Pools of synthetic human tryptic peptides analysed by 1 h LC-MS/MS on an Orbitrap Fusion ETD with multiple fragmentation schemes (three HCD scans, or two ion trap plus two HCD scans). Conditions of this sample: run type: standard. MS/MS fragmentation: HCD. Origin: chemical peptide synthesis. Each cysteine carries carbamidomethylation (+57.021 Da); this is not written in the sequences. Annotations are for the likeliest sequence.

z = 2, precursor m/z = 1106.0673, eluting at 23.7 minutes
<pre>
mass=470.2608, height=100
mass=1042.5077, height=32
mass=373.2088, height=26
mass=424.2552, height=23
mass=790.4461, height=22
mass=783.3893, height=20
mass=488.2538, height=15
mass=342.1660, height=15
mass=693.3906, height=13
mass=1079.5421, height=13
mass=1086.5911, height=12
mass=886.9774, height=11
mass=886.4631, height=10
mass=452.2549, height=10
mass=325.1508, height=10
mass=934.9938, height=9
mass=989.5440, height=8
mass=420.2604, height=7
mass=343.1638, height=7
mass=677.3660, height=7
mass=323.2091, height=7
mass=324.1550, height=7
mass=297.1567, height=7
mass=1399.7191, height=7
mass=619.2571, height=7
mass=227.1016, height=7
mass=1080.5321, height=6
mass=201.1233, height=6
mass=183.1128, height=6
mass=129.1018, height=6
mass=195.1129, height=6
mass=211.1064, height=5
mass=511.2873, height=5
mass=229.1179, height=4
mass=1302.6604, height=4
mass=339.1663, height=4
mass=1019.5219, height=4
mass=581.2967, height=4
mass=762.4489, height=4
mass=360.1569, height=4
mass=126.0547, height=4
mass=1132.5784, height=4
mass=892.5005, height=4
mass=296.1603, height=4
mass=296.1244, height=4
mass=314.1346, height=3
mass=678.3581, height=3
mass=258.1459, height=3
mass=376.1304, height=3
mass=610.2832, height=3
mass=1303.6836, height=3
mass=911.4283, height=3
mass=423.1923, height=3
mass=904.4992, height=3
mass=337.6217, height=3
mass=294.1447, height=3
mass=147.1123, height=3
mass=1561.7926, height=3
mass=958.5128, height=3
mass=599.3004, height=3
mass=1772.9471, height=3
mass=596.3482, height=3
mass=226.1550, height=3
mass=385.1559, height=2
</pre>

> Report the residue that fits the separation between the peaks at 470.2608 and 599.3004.
Peak-to-peak difference 129.0396; matches glutamate (E), residue mass 129.0426.

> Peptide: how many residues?
The peptide is 20 residues long.

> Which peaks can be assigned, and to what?
y1 (147.1123); y3 (373.2088); y4 (470.2608); y5 (599.3004); y7 (783.3893); y10 (1079.5421); y16++ (886.4631); y17++ (934.9938); b2 (229.1179); b3 (343.1638); b9 (1019.5219); b10 (1132.5784); y1-H2O (129.1018); y2-H2O (258.1459); y4-H2O (452.2549); y5-H2O (581.2967); b2-H2O (211.1064); b3-H2O (325.1508); b4-NH3 (423.1923); a2 (201.1233); PP internal (195.1129); PK internal (226.1550); EP internal (227.1016); PSE-H2O internal (296.1244); PAQ internal (297.1567); PSE internal (314.1346); PPK internal (323.2091); EPP internal (324.1550); PPPK internal (420.2604); PAQPSE internal (610.2832); PPPKQE internal (677.3660); PPKQEI internal (693.3906)

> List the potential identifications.
1. EVNPPPKQEIPAQPSEPPEK: confident, 99%

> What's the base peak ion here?
At m/z 470.2608 the ion is y4, which denotes the last 4 residues (PPEK), charge 1+.

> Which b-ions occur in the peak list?
b2, b3, b9 and b10.

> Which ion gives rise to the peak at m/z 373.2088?
m/z 373.2088 = y3; the last 3 residues (PEK), charge 1+.

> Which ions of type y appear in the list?
y1, y3, y4, y5, y7, y10, y16 and y17.